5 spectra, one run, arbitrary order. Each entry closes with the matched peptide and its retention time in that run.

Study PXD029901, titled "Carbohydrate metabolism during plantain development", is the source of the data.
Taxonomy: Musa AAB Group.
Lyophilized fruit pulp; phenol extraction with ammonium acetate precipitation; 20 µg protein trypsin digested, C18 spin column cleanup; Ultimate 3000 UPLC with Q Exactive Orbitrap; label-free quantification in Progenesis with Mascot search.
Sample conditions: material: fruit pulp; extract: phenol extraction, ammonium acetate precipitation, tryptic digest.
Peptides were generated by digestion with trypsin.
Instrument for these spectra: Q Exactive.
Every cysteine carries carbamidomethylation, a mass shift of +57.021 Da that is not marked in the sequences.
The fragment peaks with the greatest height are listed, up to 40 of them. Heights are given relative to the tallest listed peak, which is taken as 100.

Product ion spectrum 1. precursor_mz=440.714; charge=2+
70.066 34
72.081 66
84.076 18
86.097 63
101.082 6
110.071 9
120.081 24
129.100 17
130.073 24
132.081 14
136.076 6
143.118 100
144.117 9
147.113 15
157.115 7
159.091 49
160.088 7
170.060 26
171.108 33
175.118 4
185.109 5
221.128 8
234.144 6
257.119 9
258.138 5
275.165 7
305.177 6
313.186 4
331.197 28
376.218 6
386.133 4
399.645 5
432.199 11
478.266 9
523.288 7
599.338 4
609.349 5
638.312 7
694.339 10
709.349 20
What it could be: {"WSEFPSK": "99%"}
Fragment matches:
70.066 34 imm P
72.081 66 none
84.076 18 none
86.097 63 none
101.082 6 none
110.071 9 none
120.081 24 imm F
129.100 17 y1-H2O
130.073 24 none
132.081 14 none
136.076 6 none
143.118 100 none
144.117 9 none
147.113 15 y1
157.115 7 none
159.091 49 imm W
160.088 7 none
170.060 26 none
171.108 33 none
175.118 4 none
185.109 5 none
221.128 8 none
234.144 6 y2
257.119 9 none
258.138 5 none
275.165 7 none
305.177 6 none
313.186 4 y3-H2O
331.197 28 y3
376.218 6 none
386.133 4 none
399.645 5 none
432.199 11 precursor-NH3^2+
478.266 9 y4
523.288 7 none
599.338 4 none
609.349 5 none
638.312 7 none
694.339 10 y6
709.349 20 none
Probably co-isolated: GLADFTQK (2+, m/z 440.23): 376.218 y3, 523.288 y4, 638.312 y5, 709.349 y6
RT (min): 27.5

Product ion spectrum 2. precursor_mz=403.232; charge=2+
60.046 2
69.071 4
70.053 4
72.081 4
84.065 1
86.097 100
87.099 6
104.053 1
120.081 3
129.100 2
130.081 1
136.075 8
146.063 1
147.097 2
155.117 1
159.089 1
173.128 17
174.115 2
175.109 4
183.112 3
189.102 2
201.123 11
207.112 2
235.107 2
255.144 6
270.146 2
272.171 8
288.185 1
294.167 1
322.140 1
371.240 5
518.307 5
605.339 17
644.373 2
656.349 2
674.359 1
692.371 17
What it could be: {"ISSFVPR": "99%"}
Fragment matches:
60.046 2 none
69.071 4 none
70.053 4 none
72.081 4 imm V
84.065 1 none
86.097 100 imm L/I
87.099 6 imm L/I isotope
104.053 1 none
120.081 3 imm F
129.100 2 none
130.081 1 none
136.075 8 none
146.063 1 none
147.097 2 none
155.117 1 none
159.089 1 none
173.128 17 a2
174.115 2 none
175.109 4 none
183.112 3 b2-H2O
189.102 2 none
201.123 11 b2
207.112 2 internal SF-CO
235.107 2 internal SF
255.144 6 y2-NH3
270.146 2 b3-H2O
272.171 8 y2
288.185 1 none
294.167 1 y5-H2O^2+
322.140 1 internal SSF
371.240 5 y3
518.307 5 y4
605.339 17 y5
644.373 2 none
656.349 2 none
674.359 1 y6-H2O
692.371 17 y6
RT (min): 26.5

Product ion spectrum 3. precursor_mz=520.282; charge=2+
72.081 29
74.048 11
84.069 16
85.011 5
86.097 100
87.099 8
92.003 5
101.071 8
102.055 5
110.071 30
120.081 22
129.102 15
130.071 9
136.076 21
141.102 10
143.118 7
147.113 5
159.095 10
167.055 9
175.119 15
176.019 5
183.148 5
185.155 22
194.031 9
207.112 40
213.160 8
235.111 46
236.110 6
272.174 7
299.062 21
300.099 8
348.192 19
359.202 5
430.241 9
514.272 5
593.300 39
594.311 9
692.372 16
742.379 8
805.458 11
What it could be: {"SFLVYAPSR": "99%"}
Fragment matches:
72.081 29 imm V
74.048 11 none
84.069 16 none
85.011 5 none
86.097 100 imm L/I
87.099 8 imm L/I isotope
92.003 5 none
101.071 8 none
102.055 5 none
110.071 30 none
120.081 22 imm F
129.102 15 none
130.071 9 none
136.076 21 imm Y
141.102 10 none
143.118 7 none
147.113 5 none
159.095 10 none
167.055 9 none
175.119 15 y1
176.019 5 none
183.148 5 none
185.155 22 none
194.031 9 none
207.112 40 a2
213.160 8 internal LV
235.111 46 b2
236.110 6 none
272.174 7 none
299.062 21 none
300.099 8 none
348.192 19 b3
359.202 5 y3
430.241 9 y4
514.272 5 none
593.300 39 y5
594.311 9 none
692.372 16 y6
742.379 8 none
805.458 11 y7
RT (min): 31.7

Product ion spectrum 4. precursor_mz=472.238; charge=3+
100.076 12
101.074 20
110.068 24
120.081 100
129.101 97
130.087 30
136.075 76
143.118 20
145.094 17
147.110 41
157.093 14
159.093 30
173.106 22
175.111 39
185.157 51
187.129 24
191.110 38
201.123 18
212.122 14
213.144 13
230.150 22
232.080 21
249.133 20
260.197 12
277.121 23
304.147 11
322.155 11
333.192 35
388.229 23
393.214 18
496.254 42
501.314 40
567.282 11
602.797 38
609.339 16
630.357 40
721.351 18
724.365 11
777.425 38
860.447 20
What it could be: {"TKYPNSDIYWK": "99%"}
Fragment matches:
100.076 12 none
101.074 20 none
110.068 24 none
120.081 100 none
129.101 97 y1-H2O
130.087 30 y1-NH3
136.075 76 imm Y
143.118 20 none
145.094 17 none
147.110 41 y1
157.093 14 none
159.093 30 imm W
173.106 22 none
175.111 39 none
185.157 51 none
187.129 24 none
191.110 38 none
201.123 18 none
212.122 14 none
213.144 13 none
230.150 22 b2
232.080 21 none
249.133 20 none
260.197 12 none
277.121 23 none
304.147 11 none
322.155 11 none
333.192 35 y2
388.229 23 none
393.214 18 b3
496.254 42 y3
501.314 40 none
567.282 11 none
602.797 38 none
609.339 16 y4
630.357 40 none
721.351 18 none
724.365 11 y5
777.425 38 none
860.447 20 none
RT (min): 28.2

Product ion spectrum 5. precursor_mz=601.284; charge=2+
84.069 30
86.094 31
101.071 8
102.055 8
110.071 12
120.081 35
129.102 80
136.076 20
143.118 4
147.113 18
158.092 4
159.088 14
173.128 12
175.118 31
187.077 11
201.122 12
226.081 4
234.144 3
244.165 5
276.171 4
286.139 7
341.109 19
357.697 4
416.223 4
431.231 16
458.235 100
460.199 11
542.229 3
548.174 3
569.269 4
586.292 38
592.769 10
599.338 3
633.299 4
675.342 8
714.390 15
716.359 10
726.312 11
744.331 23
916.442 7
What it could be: {"(pyro)-QNDFKQPGER": "99%"}
Fragment matches:
84.069 30 none
86.094 31 none
101.071 8 imm Q
102.055 8 imm E
110.071 12 none
120.081 35 imm F
129.102 80 none
136.076 20 none
143.118 4 none
147.113 18 none
158.092 4 y1-NH3
159.088 14 none
173.128 12 none
175.118 31 y1
187.077 11 none
201.122 12 none
226.081 4 b2
234.144 3 none
244.165 5 none
276.171 4 internal FK
286.139 7 none
341.109 19 b3
357.697 4 y6^2+
416.223 4 none
431.231 16 y7^2+
458.235 100 y4
460.199 11 none
542.229 3 none
548.174 3 none
569.269 4 y5-NH3
586.292 38 y5
592.769 10 precursor-NH3^2+
599.338 3 none
633.299 4 none
675.342 8 none
714.390 15 y6
716.359 10 none
726.312 11 b6-H2O
744.331 23 b6
916.442 7 none
RT (min): 24.0